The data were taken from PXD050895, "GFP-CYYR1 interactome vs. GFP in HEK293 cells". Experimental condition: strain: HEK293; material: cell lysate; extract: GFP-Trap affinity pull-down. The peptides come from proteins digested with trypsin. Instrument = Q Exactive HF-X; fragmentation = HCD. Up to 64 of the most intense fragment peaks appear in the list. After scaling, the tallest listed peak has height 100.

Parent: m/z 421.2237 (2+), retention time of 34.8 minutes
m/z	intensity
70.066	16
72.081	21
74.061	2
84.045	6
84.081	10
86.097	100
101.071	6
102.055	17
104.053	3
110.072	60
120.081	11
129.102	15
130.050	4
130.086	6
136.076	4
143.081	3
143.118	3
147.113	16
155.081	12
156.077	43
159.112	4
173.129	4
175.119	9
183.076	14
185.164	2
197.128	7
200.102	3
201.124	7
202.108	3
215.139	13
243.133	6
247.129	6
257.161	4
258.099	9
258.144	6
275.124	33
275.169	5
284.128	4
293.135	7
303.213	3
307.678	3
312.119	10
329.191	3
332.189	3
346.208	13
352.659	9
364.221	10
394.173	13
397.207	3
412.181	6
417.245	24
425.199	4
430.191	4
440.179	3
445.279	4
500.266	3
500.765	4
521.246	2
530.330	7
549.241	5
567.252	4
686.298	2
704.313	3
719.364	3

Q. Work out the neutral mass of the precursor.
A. Multiplying (m/z − 1.00728) by 2 gives a neutral mass of 840.433 Da.

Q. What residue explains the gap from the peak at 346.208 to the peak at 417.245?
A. They sit 71.037 apart, and that matches alanine (A) (residue mass 71.037).

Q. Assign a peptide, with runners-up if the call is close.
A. {"(pyro)-QAELAAQK": "confident, 99%"}

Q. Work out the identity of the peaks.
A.
ion	m/z
a1	84.05
imm. K-NH3	84.08
imm. L/I	86.10
imm. Q	101.07
imm. E	102.06
y1-H2O	129.10
y1-NH3	130.09
y1	147.11
a2	155.08
b2	183.08
y2-H2O	257.16
y2-NH3	258.14
y2	275.17
b3	312.12
y3	346.21
a4	397.21
y4	417.25
b4	425.20
y5	530.33

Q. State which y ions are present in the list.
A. y1, y2, y3, y4 and y5.